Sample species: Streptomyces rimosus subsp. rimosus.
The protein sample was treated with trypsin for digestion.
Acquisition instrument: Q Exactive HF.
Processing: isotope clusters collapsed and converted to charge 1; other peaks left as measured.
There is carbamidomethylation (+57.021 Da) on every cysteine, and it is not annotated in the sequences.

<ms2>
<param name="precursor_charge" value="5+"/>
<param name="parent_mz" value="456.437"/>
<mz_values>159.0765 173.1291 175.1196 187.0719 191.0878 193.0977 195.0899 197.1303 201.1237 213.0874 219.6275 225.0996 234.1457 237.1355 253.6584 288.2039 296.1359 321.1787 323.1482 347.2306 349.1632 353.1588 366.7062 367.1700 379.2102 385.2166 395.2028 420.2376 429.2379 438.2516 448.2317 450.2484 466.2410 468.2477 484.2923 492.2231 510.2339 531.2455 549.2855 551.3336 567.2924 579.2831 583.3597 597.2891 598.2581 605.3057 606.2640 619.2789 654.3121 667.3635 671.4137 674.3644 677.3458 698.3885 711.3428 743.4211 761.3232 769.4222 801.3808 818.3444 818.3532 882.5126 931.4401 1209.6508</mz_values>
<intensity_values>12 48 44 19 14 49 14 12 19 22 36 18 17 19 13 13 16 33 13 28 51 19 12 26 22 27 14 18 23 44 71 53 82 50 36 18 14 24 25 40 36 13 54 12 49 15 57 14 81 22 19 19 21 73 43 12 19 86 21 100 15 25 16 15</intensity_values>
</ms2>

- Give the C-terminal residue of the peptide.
  K, lysine.

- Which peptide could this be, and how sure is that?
  AGHTVIGYDRNPDLADVHSLK [0.99]

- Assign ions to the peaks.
  y7: 769.4222
b5: 466.2410
y6: 698.3885
b5-18: 448.2317
y5: 583.3597
b4-18: 349.1632
a5: 438.2516
y15^3+: 567.2924
y4: 484.2923
y3: 347.2306
y7^2+: 385.2166
b4: 367.1700
y8: 882.5126
y12-17^2+: 674.3644
internal GYDR: 492.2231
internal GHT: 296.1359
internal GHTV: 395.2028

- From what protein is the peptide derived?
  6-phosphogluconate dehydrogenase, decarboxylating (gnd, A0ABY3Z2N1), residues 22 to 42.

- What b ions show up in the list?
  b4 and b5.

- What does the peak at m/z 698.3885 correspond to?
  The peak at m/z 698.3885 is the ion y6, which here means the last 6 residues (DVHSLK), charge 1+.

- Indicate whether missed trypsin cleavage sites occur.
  No cut occurred after R10, so the count is 1.